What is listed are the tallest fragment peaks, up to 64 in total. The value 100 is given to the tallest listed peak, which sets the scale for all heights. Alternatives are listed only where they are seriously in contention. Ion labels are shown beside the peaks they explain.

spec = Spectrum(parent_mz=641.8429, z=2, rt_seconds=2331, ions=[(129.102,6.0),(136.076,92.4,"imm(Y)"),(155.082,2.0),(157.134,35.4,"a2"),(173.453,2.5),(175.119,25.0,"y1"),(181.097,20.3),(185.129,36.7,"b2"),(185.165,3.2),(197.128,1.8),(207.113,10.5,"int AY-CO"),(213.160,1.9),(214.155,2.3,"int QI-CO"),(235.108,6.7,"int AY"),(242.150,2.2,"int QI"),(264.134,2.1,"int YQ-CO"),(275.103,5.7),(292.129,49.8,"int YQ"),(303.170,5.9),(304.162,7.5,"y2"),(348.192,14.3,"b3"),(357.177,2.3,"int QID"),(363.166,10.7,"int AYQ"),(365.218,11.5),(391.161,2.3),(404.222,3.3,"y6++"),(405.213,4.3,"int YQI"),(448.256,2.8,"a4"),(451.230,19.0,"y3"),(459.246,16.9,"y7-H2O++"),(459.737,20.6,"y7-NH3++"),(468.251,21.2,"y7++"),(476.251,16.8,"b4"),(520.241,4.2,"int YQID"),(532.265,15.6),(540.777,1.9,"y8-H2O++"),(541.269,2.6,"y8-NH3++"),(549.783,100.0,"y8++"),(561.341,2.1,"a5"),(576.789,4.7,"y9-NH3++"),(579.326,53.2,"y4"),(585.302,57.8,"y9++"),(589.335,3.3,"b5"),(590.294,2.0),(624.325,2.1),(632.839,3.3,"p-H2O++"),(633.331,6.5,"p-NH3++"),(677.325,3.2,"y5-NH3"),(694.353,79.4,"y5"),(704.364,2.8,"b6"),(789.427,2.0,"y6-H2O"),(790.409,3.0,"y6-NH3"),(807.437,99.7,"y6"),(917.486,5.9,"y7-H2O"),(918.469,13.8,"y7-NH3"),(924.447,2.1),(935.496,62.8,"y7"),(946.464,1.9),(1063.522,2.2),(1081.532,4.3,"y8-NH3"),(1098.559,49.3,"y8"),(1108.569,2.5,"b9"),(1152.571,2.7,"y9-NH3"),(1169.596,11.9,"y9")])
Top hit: LAYQIDKFER (prob. 99%)
Cleavages seen: 9 of 9
Neutral mass: 1281.671 Da

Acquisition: Species in the dataset: Sulfurospirillum multivorans and Sulfurospirillum cavolei NBRC 109482. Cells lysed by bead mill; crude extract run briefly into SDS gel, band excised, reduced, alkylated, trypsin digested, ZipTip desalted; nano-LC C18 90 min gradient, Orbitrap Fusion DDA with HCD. Recorded for this sample: material: cells; extract: crude extract, short SDS gel cleanup. The protease used was trypsin. The spectra come from Orbitrap Fusion, and fragmentation was by HCD.